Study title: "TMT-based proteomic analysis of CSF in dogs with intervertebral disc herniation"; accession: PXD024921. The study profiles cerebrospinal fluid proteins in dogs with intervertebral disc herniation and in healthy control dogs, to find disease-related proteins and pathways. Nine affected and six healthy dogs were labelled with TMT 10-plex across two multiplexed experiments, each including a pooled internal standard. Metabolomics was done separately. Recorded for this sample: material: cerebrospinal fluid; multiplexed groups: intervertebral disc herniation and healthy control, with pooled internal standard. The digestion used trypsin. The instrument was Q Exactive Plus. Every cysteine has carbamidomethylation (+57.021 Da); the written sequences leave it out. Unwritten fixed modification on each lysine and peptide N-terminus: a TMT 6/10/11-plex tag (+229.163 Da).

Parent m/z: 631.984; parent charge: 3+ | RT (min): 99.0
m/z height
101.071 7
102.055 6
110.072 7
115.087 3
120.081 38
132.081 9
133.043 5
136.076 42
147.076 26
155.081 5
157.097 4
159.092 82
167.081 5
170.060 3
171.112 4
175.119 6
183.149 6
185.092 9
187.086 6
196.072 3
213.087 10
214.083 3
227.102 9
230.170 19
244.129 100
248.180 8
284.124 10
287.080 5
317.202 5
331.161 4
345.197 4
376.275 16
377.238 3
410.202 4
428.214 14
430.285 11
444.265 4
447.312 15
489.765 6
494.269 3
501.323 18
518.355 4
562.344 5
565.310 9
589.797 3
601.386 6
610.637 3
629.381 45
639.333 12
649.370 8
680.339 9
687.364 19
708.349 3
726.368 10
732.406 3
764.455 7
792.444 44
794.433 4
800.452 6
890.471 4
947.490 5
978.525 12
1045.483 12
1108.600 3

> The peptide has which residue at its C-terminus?
Glutamine (Q).

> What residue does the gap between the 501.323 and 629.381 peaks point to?
The residue mass of glutamine (Q) is 128.059, which matches the gap of 128.058.

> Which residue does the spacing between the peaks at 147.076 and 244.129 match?
The difference is 97.053, which corresponds to proline (P), residue mass 97.053.

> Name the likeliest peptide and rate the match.
SIAQYWLGCSAPSPQ, secure, 99%

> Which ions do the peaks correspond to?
[(101.071, "imm. Q"), (133.043, "imm. C(cam)"), (136.076, "imm. Y"), (147.076, "y1"), (157.097, "PS-CO internal"), (159.092, "imm. W"), (167.081, "PS-H2O internal"), (171.112, "LG internal"), (185.092, "PS internal"), (227.102, "y2-NH3"), (230.170, "whole tag"), (244.129, "y2"), (317.202, "b1"), (331.161, "y3"), (410.202, "y4-H2O"), (428.214, "y4"), (430.285, "b2"), (501.323, "b3"), (601.386, "a4"), (629.381, "b4"), (764.455, "a5"), (792.444, "b5"), (978.525, "b6")]